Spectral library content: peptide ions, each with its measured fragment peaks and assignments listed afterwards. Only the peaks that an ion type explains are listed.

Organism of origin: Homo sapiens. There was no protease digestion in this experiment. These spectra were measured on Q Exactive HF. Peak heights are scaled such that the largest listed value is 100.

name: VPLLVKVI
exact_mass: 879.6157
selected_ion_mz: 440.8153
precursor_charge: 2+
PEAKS
70.066/84% [imm(P)]
72.081/87% [imm(V)]
86.097/55% [imm(L/I)]
132.102/22% [y1+]
169.134/20% [a2+]
183.149/68% [PL-CO internal]
197.128/17% [b2+]
211.144/41% [PL internal]
227.175/7% [LL internal]
231.170/9% [y2+]
316.727/5% [b6-H2O++]
324.228/24% [PLL internal]
325.734/18% [b6++]
327.237/5% [VKV internal]
359.265/21% [y3+]
395.302/6% [a4+]
423.297/25% [b4+]
458.334/11% [y4+]
551.394/6% [PLLVK internal]
571.417/9% [y5+]
650.460/10% [b6+]
684.496/7% [y6+]
781.553/100% [y7+]
//
How sure: 99%